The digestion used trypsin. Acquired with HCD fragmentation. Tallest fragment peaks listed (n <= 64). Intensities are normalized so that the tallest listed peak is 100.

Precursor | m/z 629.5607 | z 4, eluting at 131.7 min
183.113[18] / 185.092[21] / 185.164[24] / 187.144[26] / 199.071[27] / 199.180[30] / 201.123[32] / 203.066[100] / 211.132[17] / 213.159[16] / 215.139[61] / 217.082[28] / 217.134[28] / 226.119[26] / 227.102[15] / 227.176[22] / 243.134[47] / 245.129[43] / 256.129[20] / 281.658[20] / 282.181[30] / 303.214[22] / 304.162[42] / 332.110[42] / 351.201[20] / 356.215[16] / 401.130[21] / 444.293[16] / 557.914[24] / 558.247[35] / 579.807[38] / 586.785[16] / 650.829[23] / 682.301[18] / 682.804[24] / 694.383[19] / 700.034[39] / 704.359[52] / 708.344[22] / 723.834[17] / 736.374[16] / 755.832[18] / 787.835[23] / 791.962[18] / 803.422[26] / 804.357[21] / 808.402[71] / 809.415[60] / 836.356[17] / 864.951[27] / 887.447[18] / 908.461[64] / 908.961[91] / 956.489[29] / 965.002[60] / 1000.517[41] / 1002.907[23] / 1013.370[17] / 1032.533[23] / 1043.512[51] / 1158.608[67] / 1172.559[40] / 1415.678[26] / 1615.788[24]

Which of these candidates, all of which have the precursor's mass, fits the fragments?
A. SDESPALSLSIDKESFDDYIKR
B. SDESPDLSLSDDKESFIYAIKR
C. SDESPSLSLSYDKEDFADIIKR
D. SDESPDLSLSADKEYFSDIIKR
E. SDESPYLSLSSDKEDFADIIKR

Candidate A.

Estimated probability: 99%
Peak labels:
b2 203.066
internal SPA 256.129
internal PAL 282.181
y2 303.214
b3 332.110
b4-H2O 401.130
y9²⁺ 586.785
y10²⁺ 650.829
b7-H2O 682.301
y5 694.383
y11²⁺ 708.344
y13²⁺ 808.402
y6 809.415
y14²⁺ 864.951
y15²⁺ 908.461
y15²⁺+i 908.961
y7 956.489
y16²⁺ 965.002
y17²⁺ 1000.517
y8 1043.512
y9 1172.559
y11 1415.678
y13 1615.788